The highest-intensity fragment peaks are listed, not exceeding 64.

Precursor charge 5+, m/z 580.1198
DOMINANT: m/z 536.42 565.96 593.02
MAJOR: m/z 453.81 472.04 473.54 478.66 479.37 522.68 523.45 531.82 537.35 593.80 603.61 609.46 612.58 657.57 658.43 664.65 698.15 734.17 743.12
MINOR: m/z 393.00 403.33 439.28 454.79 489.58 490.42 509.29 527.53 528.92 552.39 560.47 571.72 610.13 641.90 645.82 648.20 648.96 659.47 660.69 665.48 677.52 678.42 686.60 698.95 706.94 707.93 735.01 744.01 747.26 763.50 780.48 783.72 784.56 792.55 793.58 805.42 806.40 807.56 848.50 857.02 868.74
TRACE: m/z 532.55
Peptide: [+229.1629]-GEELFTGVVPILVELDGDVN[+0.9840]GHK[+229.1629] (strong)
Modifications: a TMT 6/10/11-plex tag on the N-terminus, deamidation on N20 and a TMT 6/10/11-plex tag on K23; Monoisotopic mass: 2895.5635 Da; Mass error: -0.3 ppm; Intensity explained: 42%; Bond coverage: 10 of 22; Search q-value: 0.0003; Source protein: Green fluorescent protein (GFP, P42212); Protein positions: 4-26; Neutral mass: 2895.563 Da; Order not fixed by the main ion series: G1-F5, G7-V8, P10-I11, G17-K23
What each peak is:
536.42  y8++
593.02  y9++
657.57  y10++
664.65  y17+++
734.17  b12-H2O++
478.66  y7++
612.58  y15+++
743.12  b12++
868.74  y14++
706.94  y11++
677.52  b11-H2O++
763.50  y12++
805.42  b5
792.55  b13++
806.40  b5 isotope
552.39  y3-H2O

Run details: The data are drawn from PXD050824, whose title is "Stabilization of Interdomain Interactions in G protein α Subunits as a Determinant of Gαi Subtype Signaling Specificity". Source species: Homo sapiens. The digesting enzyme was trypsin. The fragmentation method was CID, and the measurements were made on Orbitrap Fusion. Fragment m/z values are accurate only to about 0.5.